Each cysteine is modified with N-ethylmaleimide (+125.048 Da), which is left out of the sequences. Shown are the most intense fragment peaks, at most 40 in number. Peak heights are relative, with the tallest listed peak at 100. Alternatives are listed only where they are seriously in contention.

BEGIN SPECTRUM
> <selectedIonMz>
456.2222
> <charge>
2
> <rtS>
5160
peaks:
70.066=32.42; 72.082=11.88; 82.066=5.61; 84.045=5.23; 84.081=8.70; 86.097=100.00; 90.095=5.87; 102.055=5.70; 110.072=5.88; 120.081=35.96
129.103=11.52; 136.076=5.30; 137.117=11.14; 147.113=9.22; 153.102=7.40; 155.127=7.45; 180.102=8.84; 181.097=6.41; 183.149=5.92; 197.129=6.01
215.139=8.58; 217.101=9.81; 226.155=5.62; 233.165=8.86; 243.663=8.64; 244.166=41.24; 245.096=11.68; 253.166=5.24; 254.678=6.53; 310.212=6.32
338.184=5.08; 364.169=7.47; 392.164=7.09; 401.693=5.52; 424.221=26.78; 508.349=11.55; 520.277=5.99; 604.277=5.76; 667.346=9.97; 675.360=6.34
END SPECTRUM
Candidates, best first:
- [+42.0106]-MAFFEPK - fairly high
Mods: acetylation on the N-terminus
Chemical formula: C44H62N8O11S
Theoretical neutral mass: 910.4259 Da
Precursor error: +4.4 ppm
Explained intensity: 41%
Cleavages seen: 4 of 6
Residues the ladder does not order: M1-A2, F4-E5
Labelled peaks: immonium P at 70.066, immonium E-18 at 84.045, immonium K-17 at 84.081, immonium E at 102.055, immonium F at 120.081, y1-18 at 129.103, y1 at 147.113, a2 at 217.101, y2-18 at 226.155, y2 at 244.166, b2 at 245.096, a3 at 364.169, b3 at 392.164, y4 at 520.277, y5 at 667.346

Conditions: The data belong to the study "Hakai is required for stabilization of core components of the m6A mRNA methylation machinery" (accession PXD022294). Taxonomy: Drosophila melanogaster. Sample conditions: strain: S2R+; material: cells; silac mix: Hakai knockdown (heavy) vs lacZ control knockdown (light), forward. Peptides were produced with trypsin as the protease. Spectra were recorded on Q Exactive Plus using HCD fragmentation.